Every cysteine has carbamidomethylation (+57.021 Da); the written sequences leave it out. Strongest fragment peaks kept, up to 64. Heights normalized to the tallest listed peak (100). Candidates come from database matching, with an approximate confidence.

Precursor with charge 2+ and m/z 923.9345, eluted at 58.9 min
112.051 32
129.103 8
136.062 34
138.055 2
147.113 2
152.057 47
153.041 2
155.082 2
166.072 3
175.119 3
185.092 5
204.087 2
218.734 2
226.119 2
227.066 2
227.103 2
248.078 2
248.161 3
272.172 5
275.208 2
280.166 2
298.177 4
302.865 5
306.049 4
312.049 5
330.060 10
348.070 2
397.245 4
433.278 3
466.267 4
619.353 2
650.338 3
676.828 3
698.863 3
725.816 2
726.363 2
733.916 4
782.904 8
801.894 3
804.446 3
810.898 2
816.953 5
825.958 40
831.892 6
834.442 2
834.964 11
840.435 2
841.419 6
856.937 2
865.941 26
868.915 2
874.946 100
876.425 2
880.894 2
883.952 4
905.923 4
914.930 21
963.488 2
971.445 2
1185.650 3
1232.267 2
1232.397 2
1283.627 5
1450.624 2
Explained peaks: y_1 +K at 147.11; y_2 +K at 275.21; y_4 +GT at 433.28; y_7 +LEE at 804.45; y_8 +S(+79.97) at 971.45; y_11 +PSK at 1283.63; y_12 +S(+79.97) at 1450.62; y_12 2+ at 725.82; y_14 2+ +LV at 831.89; b_2 +SP at 185.09; b_3 +L at 298.18; b_4 +V at 397.25; b_8 at 876.43; y_1-H2O at 129.10; y_11-H3PO4 at 1185.65; y_12-H3PO4 2+ at 676.83; y_13-H3PO4 2+ at 726.36; y_14-H3PO4 2+ at 782.90; b_3-H2O at 280.17; b_5-H3PO4 at 466.27; b_15-H3PO4 2+ at 801.89; prec-H3PO4 2+ at 874.95; prec-H2O 2+ at 914.93
Suggested sequence: SPLVS(+79.97)PSKS(+79.97)LEEGTKK (firm, 98%)
Modifications: phosphorylation on S5 and phosphorylation on S9
Formula: C73H129N19O32P2
Backbone bonds with an ion: 9 of 15
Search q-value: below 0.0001
Protein: Beta-adducin (ADD2, P35612)
Species: Homo sapiens
Order taken from the database: S1-P2, P6-K8, L10-E12, G13-T14

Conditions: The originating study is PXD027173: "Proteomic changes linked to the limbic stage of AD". The sample was obtained from Homo sapiens. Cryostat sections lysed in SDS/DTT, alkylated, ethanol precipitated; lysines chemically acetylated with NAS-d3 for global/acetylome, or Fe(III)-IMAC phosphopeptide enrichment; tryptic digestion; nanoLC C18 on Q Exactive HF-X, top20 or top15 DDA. Recorded for this sample: material: brain tissue, entorhinal cortex; clinical group: Alzheimer's disease (Braak stage III-IV); extract: Fe(III)-IMAC phosphopeptide enrichment. Enzyme: trypsin. Fragmented by HCD.